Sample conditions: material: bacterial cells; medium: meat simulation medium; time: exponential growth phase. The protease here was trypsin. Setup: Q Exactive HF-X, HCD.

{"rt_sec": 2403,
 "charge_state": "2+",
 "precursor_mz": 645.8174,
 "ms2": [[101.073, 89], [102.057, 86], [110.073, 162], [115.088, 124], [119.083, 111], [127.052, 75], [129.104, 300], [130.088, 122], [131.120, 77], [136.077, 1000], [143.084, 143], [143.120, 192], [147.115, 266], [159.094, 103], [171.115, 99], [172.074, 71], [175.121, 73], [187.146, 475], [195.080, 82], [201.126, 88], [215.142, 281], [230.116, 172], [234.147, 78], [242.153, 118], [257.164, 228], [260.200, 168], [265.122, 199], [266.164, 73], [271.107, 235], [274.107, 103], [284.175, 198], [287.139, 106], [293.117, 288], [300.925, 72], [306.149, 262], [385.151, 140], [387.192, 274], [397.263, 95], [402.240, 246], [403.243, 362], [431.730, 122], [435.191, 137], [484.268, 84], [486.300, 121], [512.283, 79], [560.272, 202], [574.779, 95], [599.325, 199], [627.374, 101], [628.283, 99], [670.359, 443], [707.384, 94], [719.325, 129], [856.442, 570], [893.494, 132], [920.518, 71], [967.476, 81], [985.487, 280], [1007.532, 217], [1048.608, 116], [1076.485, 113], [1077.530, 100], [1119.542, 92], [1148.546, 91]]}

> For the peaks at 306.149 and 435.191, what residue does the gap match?
That is a gap of 129.042, so it matches glutamate (E) (residue mass 129.043).

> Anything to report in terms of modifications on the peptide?
No modifications to list.

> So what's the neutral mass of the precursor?
Multiplying (m/z − 1.00728) by 2 gives a neutral mass of 1289.620 Da.

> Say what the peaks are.
147.115 [y1], 284.175 [y2], 397.263 [y3], 512.283 [y4], 599.325 [y5], 670.359 [y6], 856.442 [y7], 985.487 [y8], 1148.546 [y9], 574.779 [y9²⁺], 143.084 [b2], 306.149 [b3], 435.191 [b4], 129.104 [y1-H2O], 130.088 [y1-NH3], 266.164 [y2-H2O], 967.476 [y8-H2O], 115.088 [a2], 274.107 [int. ASD], 387.192 [int. ASDL], 102.057 [immonium E], 110.073 [immonium H], 136.077 [immonium Y], 159.094 [immonium W]

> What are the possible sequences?
AAYEWASDLHK
Confidence: confident, 99%

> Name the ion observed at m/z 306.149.
The m/z 306.149 peak is b3, meaning the first 3 residues (AAY), charge 1+.